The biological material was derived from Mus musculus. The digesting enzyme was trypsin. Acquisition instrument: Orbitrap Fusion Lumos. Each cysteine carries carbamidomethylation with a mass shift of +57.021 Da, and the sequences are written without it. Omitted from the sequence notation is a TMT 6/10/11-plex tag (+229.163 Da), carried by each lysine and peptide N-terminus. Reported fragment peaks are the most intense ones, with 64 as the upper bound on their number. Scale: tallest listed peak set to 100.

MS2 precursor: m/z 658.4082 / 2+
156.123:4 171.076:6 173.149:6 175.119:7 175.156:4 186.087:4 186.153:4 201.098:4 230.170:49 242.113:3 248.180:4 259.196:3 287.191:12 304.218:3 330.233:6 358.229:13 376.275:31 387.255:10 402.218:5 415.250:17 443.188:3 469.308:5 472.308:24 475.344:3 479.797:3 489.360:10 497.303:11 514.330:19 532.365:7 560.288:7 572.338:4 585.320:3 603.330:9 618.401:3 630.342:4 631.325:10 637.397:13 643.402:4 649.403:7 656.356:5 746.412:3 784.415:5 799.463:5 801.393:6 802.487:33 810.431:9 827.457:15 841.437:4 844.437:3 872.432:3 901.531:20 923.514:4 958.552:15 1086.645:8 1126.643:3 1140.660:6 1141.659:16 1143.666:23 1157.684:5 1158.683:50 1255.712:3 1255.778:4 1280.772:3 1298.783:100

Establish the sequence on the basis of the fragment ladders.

Precursor (2+) at m/z 658.4082: neutral mass 1314.802 Da.

From a start of water plus a proton (19.018), the y ions read from the C-terminal end:
y1 376.275: +357.257 = K(+229.16)
y2 489.360: +113.085 = L/I
y3 618.401: +129.041 = E
y5 802.487: +184.086 = possibly P + S (order not shown)
Difference between MH+ and the last y ion: 513.32 = possibly Q + R, after taking off the terminal +229.16 (order not shown)

Reading from the N-terminal end, the b series starts at a proton (1.007):
b1 358.229: +357.222 = Q with the terminal +229.16
b2 514.330: +156.101 = R
b ion 827.457: +313.127 = a gap that this step does not resolve
Subtracting water and the last b ion from MH+: 470.34 = possibly K(+229.16) + L/I (order not shown)

Partial sequence: QR[184.086 Da]ELK. Any L could be I.

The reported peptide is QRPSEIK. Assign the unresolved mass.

- PS: calculated 184.085, observed 184.086
Calculated mass 1314.803 Da; observed 1314.802 Da.

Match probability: 0.95
Matched peaks: y1 = 376.275, y2 = 489.360, y3 = 618.401, y5 = 802.487, y6^2+ = 479.797, b1 = 358.229, b2 = 514.330, b5 = 827.457, b2-NH3 = 497.303, b5-NH3 = 810.431, b6-NH3 = 923.514, a1 = 330.233, a5 = 799.463, parent-H2O^2+ = 649.403, whole tag = 230.170